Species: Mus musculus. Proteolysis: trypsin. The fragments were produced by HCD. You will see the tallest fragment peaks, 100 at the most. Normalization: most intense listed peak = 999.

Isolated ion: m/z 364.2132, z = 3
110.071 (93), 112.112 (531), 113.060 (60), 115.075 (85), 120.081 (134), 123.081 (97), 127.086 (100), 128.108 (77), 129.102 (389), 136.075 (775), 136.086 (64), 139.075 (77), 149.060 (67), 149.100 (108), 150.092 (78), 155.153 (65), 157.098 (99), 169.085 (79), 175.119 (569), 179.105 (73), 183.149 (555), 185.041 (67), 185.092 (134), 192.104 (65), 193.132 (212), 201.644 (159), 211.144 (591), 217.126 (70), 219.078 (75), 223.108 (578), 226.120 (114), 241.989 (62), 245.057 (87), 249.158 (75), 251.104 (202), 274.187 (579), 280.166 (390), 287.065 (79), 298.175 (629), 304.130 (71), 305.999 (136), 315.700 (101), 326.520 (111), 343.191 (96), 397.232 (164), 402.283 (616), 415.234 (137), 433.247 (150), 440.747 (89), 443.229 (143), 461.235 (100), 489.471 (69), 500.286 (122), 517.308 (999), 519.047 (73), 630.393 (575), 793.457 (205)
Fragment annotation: {"175.119": "y1 +R", "274.187": "y2 +V", "402.283": "y3 +K", "201.644": "y3^2+", "517.308": "y4 +D", "630.393": "y5 +L", "315.700": "y5^2+", "793.457": "y6 +Y", "397.232": "y6^2+", "440.747": "y7^2+ +S", "211.144": "b2 +(+26)-LA", "298.175": "b3 +S", "461.235": "b4 +Y", "500.286": "y4-17", "193.132": "b2-18", "280.166": "b3-18", "443.229": "b4-18", "112.112": "a1", "183.149": "a2", "433.247": "a4", "223.108": "internal SY-28", "251.104": "internal SY", "136.075": "imm Y"}
Suggested sequence: (+26)-LASYLDKVR (confidence 90%)
PTMs: an acetaldehyde adduct on the N-terminus | Calculated mass: 1089.6182 Da | Matched intensity: 73%